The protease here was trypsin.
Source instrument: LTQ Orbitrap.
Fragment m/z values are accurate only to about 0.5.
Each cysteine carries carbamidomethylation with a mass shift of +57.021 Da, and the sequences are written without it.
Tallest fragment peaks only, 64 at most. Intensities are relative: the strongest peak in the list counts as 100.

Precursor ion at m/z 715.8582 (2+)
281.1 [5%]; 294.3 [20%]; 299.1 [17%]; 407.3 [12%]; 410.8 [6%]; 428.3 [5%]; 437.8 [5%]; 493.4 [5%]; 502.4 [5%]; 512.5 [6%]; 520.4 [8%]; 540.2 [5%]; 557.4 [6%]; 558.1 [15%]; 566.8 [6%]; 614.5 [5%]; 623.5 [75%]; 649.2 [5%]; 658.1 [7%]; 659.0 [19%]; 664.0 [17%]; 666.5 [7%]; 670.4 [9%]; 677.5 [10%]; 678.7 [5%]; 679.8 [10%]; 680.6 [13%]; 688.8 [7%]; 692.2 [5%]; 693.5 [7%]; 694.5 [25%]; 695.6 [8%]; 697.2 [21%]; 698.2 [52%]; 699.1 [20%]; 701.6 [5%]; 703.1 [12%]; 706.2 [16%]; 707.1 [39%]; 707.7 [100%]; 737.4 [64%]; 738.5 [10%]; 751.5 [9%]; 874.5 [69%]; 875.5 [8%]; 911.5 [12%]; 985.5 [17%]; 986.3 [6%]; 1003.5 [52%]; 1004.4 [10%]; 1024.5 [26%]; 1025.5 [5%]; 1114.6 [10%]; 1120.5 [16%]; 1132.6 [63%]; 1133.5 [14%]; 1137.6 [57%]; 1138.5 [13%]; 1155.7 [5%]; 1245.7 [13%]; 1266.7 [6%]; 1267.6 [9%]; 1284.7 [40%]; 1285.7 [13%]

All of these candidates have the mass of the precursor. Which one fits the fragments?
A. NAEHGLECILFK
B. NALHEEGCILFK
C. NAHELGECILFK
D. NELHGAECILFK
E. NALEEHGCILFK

Best fit: E
Counting the matched b and y ions gives 13 for A, 18 for B, 13 for C, 11 for D and 24 for E.

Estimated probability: 99%
Peak labels: 294.3 (y2), 407.3 (y3), 520.4 (y4), 737.4 (y6), 874.5 (y7), 437.8 (y7++), 1003.5 (y8), 1132.6 (y9), 566.8 (y9++), 1245.7 (y10), 623.5 (y10++), 659.0 (y11++), 299.1 (b3), 428.3 (b4), 557.4 (b5), 694.5 (b6), 751.5 (b7), 1024.5 (b9), 1137.6 (b10), 1284.7 (b11), 985.5 (y8-H2O), 493.4 (y8-H2O++), 1114.6 (y9-H2O), 614.5 (y10-H2O++), 281.1 (b3-H2O), 540.2 (b5-NH3), 1120.5 (b10-NH3), 1266.7 (b11-H2O), 1267.6 (b11-NH3), 707.1 (parent-H2O++), 707.7 (parent-NH3++), 695.6 (b6 13C), 738.5 (y6 13C), 875.5 (y7 13C), 986.3 (y8-H2O 13C), 1004.4 (y8 13C), 1025.5 (b9 13C), 1133.5 (y9 13C), 1138.5 (b10 13C), 1285.7 (b11 13C)